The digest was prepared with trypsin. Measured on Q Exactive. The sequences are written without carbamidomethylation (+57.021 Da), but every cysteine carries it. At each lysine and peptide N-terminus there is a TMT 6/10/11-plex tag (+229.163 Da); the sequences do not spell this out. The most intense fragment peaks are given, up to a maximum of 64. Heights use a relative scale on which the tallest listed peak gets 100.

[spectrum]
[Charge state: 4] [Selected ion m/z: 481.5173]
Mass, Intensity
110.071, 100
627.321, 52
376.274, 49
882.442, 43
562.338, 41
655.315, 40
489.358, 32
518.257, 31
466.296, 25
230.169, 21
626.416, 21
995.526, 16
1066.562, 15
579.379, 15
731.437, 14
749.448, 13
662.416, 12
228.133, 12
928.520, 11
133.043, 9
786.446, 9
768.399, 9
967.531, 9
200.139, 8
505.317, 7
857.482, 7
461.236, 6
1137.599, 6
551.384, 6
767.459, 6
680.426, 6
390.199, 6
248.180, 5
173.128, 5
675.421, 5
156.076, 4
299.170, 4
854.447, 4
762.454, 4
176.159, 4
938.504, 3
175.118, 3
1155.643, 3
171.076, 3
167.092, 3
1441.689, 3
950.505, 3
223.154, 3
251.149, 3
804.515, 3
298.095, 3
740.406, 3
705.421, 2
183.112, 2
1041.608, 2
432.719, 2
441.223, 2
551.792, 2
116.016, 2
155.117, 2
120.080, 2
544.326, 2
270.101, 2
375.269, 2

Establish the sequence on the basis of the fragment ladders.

For precursor m/z 481.5173 and charge 4+: neutral mass 1922.040 Da.

y ions read from the C-terminal end; the starting point is water plus a proton (19.018):
y1 376.274: +357.256 = K(+229.16)
y2 489.358: +113.084 = L/I
y3 626.416: +137.058 = H
y4 786.446: +160.030 = C(+57.02)
y5 857.482: +71.036 = A
y6 928.520: +71.038 = A
y7 1041.608: +113.088 = L/I
y8 1155.643: +114.035 = N
Delta (MH+ - last y): 767.40 = a stretch that the mass alone does not identify

b series, read from the N-terminus, beginning at a proton (1.007):
b1 390.199: +389.192 = C(+57.02) with the terminal +229.16
b2 461.236: +71.037 = A
b3 518.257: +57.021 = G
b4 655.315: +137.058 = H
b5 768.399: +113.084 = L/I
b6 882.442: +114.043 = N
b7 995.526: +113.084 = L/I
b8 1066.562: +71.036 = A
b9 1137.599: +71.037 = A

Sequence matched: CAGHLNIAACHLK (theoretical mass 1922.038 Da). The mass differences alone cannot distinguish L from I.

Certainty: 99%
Assigned peaks:
- y1, 376.274
- y2, 489.358
- y3, 626.416
- y4, 786.446
- y5, 857.482
- y6, 928.520
- y7, 1041.608
- y8, 1155.643
- b1, 390.199
- b2, 461.236
- b3, 518.257
- b4, 655.315
- b5, 768.399
- b6, 882.442
- b7, 995.526
- b8, 1066.562
- b9, 1137.599
- b6-H2O²⁺, 432.719
- a4, 627.321
- a5, 740.406
- a6, 854.447
- a7, 967.531
- int(LN-CO), 200.139
- int(HL-CO), 223.154
- int(LN), 228.133
- int(HL), 251.149
- int(CH-CO), 270.101
- int(CH), 298.095
- int(NIA), 299.170
- imm. H, 110.071
- imm. C(cam), 133.043
- cleaved tag, 230.169